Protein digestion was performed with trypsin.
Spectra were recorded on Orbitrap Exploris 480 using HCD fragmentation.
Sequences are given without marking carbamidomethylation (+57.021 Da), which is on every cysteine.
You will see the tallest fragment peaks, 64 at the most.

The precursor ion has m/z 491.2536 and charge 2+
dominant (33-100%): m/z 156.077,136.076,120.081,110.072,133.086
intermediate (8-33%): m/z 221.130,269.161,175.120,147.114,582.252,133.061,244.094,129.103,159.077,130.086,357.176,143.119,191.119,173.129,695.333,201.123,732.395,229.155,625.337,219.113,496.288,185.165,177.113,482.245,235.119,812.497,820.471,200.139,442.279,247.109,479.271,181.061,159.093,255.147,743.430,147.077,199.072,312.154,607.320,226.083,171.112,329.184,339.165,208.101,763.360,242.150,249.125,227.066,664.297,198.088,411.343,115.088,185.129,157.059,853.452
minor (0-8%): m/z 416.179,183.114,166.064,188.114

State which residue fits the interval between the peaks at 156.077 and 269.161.
The distance between the peaks is 113.084, which fits the residue mass of leucine or isoleucine (L/I), 113.084.

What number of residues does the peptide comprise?
Peptide length = 8 residues.

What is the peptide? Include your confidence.
QDIENILH (secure)

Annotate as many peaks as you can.
110.07	Imm-H
156.08	y1
226.08	b2-H2O
227.07	b2-NH3
244.09	b2
269.16	y2
329.18	a3
339.17	b3-H2O
357.18	b3
479.27	y4-NH3
482.25	precursor-H2O++
496.29	y4
582.25	b5-H2O
607.32	y5-H2O
625.34	y5
695.33	b6-H2O
853.45	y7

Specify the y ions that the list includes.
y1, y2, y4, y5 and y7.

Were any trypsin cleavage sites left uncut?
Zero.